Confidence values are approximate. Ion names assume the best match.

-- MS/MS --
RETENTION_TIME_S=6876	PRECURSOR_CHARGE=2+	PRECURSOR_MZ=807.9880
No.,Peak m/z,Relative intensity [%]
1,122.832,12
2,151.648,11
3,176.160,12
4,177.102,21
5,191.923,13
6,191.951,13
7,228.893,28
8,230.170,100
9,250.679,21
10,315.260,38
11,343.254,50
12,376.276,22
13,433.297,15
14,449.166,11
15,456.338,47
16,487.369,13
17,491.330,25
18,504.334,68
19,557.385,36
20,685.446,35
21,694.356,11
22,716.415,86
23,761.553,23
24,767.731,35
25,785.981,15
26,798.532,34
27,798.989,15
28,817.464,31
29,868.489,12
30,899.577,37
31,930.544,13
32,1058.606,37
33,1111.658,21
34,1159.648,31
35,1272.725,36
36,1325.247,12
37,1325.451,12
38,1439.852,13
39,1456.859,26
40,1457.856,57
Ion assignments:
230.17: cleaved tag
315.26: a1
343.25: b1
376.28: y1
433.30: y2
456.34: b2
504.33: y3
557.39: b3
685.45: b5
716.42: y5
798.53: b6
798.99: parent-H2O 2+
817.46: y6
899.58: b7
930.54: y7
1058.61: y9
1111.66: b9
1159.65: y10
1272.73: y11
Peptide call: (+229.16)-ILTGALTPDAGK(+229.16), high
PTMs: a TMT 6/10/11-plex tag on the N-terminus and a TMT 6/10/11-plex tag on K12; Formula: C67[13C]8H129N15[15N]2O21; Theoretical neutral mass: 1613.9758 Da; Error: -8.9 ppm; Backbone bonds with an ion: 9 of 11; Stretches of unproven order: G4-A5, P8-D9

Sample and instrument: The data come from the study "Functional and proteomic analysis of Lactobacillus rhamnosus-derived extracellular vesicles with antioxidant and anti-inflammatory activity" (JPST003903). The sample was obtained from Lacticaseibacillus rhamnosus. The sample: strain: BS-Pro-8 (KCTC 15876BP); material: bacterial vesicles (extracellular vesicles and cell-derived vesicles, pooled); method: TMT 6-plex, nano-LC C18, Orbitrap Exploris 480; tmt channels: extracellular vesicles and cell-derived vesicles. The digestion used trypsin. The peptide ions were fragmented by HCD.